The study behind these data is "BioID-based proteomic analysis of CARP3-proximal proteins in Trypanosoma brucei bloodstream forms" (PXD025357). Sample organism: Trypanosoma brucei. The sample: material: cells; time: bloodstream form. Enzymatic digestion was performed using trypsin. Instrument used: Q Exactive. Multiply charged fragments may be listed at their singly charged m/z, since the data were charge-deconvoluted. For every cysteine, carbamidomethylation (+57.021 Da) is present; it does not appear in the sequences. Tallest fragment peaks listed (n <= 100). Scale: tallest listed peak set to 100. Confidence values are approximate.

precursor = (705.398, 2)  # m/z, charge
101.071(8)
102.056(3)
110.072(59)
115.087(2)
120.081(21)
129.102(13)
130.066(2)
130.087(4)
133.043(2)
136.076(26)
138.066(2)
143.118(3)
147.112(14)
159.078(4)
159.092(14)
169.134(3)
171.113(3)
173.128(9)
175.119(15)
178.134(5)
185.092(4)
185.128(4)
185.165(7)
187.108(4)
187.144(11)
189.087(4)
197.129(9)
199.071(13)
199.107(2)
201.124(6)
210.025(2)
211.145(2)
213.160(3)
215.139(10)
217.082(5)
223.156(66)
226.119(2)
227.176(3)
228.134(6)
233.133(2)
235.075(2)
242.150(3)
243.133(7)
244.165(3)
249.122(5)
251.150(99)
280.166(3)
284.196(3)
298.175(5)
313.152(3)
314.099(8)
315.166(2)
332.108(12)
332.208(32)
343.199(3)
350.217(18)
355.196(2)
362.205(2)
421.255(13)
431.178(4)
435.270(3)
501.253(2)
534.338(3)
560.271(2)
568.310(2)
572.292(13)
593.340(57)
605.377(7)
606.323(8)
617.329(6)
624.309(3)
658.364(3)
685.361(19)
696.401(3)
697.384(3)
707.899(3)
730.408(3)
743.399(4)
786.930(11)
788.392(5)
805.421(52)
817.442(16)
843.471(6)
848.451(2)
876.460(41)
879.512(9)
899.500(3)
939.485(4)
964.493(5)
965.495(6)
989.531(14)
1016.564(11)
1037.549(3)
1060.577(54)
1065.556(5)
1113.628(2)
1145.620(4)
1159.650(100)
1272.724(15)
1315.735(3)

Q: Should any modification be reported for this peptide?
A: Nope.

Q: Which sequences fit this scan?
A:
- HLVALAPDGIFTR, probability 0.99

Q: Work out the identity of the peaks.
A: 110.072 is imm. H; 120.081 is imm. F; 143.118 is int(VA-CO); 171.113 is int(VA); 175.119 is y1; 185.128 is int(AL); 185.165 is int(LV-CO); 213.160 is int(LV); 223.156 is a2; 249.122 is int(FT); 251.150 is b2; 284.196 is int(LVA); 332.208 is b3-H2O; 350.217 is b3; 362.205 is int(IFT); 421.255 is b4; 534.338 is b5; 593.340 is y5; 605.377 is b6; 696.401 is precursor-H2O 2+; 788.392 is y7-NH3; 805.421 is y7; 817.442 is b8; 876.460 is y8; 989.531 is y9; 1060.577 is y10; 1159.650 is y11; 1272.724 is y12